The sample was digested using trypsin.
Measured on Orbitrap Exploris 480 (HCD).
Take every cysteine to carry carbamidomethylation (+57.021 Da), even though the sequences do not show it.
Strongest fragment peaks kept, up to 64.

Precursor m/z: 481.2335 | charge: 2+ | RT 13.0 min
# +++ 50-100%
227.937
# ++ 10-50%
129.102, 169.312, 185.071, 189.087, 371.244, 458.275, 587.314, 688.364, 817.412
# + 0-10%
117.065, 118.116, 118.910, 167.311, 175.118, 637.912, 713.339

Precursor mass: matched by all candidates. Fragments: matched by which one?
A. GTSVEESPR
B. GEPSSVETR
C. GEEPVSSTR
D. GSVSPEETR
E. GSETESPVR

Candidate E.

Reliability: 99%
Peak annotations:
- a2, 117.065
- y1, 175.118
- y3, 371.244
- y4, 458.275
- y5, 587.314
- y6, 688.364
- y7, 817.412